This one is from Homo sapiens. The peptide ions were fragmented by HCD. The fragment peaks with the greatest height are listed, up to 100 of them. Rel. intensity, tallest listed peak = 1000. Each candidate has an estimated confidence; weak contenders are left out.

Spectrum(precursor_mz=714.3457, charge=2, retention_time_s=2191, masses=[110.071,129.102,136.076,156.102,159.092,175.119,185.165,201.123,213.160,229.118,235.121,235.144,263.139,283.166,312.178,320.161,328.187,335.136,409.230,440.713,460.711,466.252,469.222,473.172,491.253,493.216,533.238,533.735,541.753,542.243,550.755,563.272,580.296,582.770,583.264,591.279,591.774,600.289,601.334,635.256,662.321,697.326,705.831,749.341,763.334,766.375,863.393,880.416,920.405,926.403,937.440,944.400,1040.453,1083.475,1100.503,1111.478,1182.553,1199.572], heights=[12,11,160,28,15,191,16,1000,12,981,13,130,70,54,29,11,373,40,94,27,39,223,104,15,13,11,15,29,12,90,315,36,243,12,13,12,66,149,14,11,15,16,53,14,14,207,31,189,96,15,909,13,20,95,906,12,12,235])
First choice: DIVYGNWNGPHR
Reliability: 0.99
Formula: C64H90N20O18
Precursor mass error: +1.9 ppm
Bond coverage: 10 of 11
Observed mass: 1426.677 Da
Order not fixed by the main ion series: D1-I2
Peak annotations: 110.071 is Imm-H, 136.076 is Imm-Y, 159.092 is Imm-W, 175.119 is y1, 185.165 is internal-IV-28, 201.123 is a2, 213.160 is internal-IV, 229.118 is b2, 235.121 is internal-PH, 235.144 is internal-VY-28, 263.139 is internal-VY, 312.178 is y2, 320.161 is internal-VYG, 328.187 is b3, 335.136 is internal-YGN, 409.230 is y3, 440.713 is y7^2, 460.711 is y8-17^2, 466.252 is y4, 469.222 is y8^2, 491.253 is b4, 542.243 is y9-17^2, 550.755 is y9^2, 563.272 is y5-17, 580.296 is y5, 591.774 is y10-17^2, 600.289 is y10^2, 662.321 is b6, 705.831 is precursor-17^2, 749.341 is y6-17, 766.375 is y6, 863.393 is y7-17, 880.416 is y7, 920.405 is y8-17, 937.440 is y8, 1083.475 is y9-17, 1100.503 is y9, 1182.553 is y10-17, 1199.572 is y10